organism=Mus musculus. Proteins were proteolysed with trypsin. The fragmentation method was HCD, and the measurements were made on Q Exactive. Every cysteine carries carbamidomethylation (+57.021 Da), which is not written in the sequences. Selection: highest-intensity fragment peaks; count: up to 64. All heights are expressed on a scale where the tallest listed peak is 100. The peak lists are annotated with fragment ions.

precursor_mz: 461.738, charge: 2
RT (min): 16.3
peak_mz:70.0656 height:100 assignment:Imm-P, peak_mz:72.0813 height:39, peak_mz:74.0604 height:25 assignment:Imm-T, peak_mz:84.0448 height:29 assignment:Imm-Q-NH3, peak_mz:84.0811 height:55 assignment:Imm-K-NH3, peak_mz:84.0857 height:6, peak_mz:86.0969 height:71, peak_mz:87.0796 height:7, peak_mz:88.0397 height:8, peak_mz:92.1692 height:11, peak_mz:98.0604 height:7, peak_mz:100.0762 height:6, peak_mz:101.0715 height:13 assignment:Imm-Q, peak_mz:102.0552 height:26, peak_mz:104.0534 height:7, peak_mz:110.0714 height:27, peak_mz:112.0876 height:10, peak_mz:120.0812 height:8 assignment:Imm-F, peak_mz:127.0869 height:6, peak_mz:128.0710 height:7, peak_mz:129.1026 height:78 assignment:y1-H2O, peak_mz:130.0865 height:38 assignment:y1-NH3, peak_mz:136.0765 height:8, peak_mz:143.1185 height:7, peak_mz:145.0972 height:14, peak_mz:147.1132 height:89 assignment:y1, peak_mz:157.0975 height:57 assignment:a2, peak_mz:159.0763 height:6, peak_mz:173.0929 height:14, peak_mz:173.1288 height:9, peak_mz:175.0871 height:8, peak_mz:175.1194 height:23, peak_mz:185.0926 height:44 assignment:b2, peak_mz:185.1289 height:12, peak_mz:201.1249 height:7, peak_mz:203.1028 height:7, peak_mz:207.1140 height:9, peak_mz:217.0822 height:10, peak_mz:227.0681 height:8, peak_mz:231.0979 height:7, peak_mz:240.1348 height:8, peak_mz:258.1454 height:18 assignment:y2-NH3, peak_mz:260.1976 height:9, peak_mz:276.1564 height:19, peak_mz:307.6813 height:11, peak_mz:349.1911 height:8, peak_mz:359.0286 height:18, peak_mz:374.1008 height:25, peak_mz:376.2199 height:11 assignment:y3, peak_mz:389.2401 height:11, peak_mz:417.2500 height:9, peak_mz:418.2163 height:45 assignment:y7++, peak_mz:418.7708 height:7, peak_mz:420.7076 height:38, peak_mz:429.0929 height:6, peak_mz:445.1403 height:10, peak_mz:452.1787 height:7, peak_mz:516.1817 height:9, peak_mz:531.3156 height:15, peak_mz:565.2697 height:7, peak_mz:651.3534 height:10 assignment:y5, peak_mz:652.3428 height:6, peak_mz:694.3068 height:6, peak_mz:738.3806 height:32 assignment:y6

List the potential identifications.
1. SPSFQTQK (0.98)

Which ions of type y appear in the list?
y1, y3, y5, y6 and y7.

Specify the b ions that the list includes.
b2.

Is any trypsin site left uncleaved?
Missed sites: 0.

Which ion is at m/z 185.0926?
The peak at m/z 185.0926 is assigned to b2, which represents the first 2 residues (SP), charge 1+.